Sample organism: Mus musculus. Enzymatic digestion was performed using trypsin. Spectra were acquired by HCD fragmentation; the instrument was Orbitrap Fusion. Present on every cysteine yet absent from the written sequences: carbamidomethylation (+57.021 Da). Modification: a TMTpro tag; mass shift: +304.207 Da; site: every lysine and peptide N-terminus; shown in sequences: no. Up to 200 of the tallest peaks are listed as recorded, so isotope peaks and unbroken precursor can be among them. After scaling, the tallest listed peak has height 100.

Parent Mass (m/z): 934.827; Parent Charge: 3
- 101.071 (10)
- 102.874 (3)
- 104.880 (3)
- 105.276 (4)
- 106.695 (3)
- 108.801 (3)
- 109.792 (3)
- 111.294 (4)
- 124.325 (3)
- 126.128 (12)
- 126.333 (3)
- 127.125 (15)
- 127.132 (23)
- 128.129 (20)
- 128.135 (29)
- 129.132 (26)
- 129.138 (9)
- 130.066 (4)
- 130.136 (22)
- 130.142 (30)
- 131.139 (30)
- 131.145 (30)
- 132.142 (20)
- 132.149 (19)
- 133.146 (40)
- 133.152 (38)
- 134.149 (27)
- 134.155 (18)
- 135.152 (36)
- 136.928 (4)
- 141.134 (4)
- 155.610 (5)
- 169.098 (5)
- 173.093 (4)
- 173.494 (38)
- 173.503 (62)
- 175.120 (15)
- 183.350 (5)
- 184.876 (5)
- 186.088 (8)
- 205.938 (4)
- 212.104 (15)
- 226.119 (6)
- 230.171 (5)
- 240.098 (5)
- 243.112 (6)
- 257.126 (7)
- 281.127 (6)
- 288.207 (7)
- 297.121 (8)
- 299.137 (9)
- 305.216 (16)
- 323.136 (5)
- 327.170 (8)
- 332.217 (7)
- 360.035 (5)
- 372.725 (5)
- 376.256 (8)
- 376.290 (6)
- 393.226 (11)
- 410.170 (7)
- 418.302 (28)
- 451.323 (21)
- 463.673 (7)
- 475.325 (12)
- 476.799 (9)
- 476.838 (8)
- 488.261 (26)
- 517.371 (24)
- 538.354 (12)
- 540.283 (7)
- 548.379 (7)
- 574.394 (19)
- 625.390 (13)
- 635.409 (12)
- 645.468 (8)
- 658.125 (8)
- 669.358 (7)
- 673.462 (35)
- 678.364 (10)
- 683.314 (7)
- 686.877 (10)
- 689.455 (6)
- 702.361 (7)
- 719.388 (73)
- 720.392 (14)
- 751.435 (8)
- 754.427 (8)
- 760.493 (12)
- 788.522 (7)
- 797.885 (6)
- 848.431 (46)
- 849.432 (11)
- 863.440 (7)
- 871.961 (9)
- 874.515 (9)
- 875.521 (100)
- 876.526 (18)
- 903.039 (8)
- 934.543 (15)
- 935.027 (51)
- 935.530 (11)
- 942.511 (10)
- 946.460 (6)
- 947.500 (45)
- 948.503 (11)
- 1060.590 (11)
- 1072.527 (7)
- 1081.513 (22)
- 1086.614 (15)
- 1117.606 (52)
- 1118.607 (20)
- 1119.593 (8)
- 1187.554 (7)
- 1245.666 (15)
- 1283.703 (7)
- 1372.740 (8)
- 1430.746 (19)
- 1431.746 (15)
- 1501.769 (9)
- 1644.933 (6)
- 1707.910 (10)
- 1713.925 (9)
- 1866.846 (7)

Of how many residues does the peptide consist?
Its length is 24 residues.

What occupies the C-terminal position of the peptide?
Arginine, R.

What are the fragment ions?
[(175.120, "y1 +R"), (393.226, "y3 +FA"), (719.388, "y6 +PTQ"), (848.431, "y7 +E"), (947.500, "y8 +V"), (1060.590, "y9 +L"), (1117.606, "y10 +G"), (1245.666, "y11 +Q"), (1430.746, "y13 +GQ"), (1501.769, "y14 +A"), (418.302, "b1 +L"), (517.371, "b2 +V"), (574.394, "b3 +G"), (673.462, "b4 +V"), (760.493, "b5 +S"), (875.521, "b6 +D"), (1086.614, "b8 +PN"), (1372.740, "b11 +SQA"), (702.361, "y6-17"), (678.364, "y12-18^2+"), (1283.703, "b10-18"), (645.468, "a4"), (186.088, "internal-GQ"), (212.104, "internal-PN"), (257.126, "internal-QQ"), (281.127, "internal-PNS-18"), (299.137, "internal-PNS"), (327.170, "internal-PTQ"), (101.071, "immonium Q"), (305.216, "cleaved tag"), (126.128, "tag reporter"), (127.125, "tag reporter"), (127.132, "tag reporter"), (128.129, "tag reporter"), (128.135, "tag reporter"), (129.132, "tag reporter"), (129.138, "tag reporter"), (130.136, "tag reporter"), (130.142, "tag reporter"), (131.139, "tag reporter"), (131.145, "tag reporter"), (132.142, "tag reporter"), (132.149, "tag reporter"), (133.146, "tag reporter"), (133.152, "tag reporter"), (134.149, "tag reporter"), (134.155, "tag reporter"), (135.152, "tag reporter"), (720.392, "y6 isotope"), (849.432, "y7 isotope"), (876.526, "b6 isotope"), (948.503, "y8 isotope"), (1118.607, "y10 isotope"), (1431.746, "y13 isotope")]

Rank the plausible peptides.
LVGVSDPNSQAGQQGLVEPTQFAR [99%]

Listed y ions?
y1, y3, y6, y7, y8, y9, y10, y11, y13 and y14.

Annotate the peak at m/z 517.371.
Ion: b2. m/z: 517.371. Corresponds to the first 2 residues (LV), charge 1+.

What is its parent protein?
Talin-1 (Tln1, P26039), residues 1446 to 1469.